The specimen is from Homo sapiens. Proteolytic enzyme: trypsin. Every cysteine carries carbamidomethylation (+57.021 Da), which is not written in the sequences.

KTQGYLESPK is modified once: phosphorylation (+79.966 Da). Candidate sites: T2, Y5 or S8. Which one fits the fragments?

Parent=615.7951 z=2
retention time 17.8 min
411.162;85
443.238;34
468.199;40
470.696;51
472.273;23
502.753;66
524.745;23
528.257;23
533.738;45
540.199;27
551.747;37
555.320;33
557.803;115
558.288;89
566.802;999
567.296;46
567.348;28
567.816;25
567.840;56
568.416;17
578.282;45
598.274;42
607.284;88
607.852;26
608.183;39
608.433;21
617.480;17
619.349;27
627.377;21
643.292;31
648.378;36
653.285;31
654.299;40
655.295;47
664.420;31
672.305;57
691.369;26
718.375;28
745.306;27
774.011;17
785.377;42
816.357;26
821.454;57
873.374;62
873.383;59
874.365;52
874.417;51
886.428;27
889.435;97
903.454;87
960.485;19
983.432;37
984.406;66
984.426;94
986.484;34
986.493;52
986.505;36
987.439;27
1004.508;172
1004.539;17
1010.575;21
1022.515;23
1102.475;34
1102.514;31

S8 bears the modification, and the peptide is KTQGYLES(ph)PK. Ion(s) y3+ at 411.162, b5+ at 578.282 and y5+ at 653.285: match for S8, no match for Y5. When tested against y3+ at 411.162, b5+ at 578.282 and y7+ at 873.374, the placement at S8 holds and the placement at T2 does not.

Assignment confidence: confident
Fragment matches: 411.162 y3+ | 502.753 y9-H3PO4++ | 533.738 b9-H2O++ | 540.199 y4+ | 551.747 y9++ | 555.320 y5-H3PO4+ | 566.802 prec-H3PO4++ | 578.282 b5+ | 607.284 prec-NH3++ | 653.285 y5+ | 691.369 b6+ | 718.375 y6-H3PO4+ | 816.357 y6+ | 873.374 y7+ | 889.435 b8-H3PO4+ | 903.454 y8-H3PO4+ | 983.432 y8-H2O+ | 984.406 y8-NH3+ | 986.493 b9-H3PO4+ | 1004.508 y9-H3PO4+ | 1102.475 y9+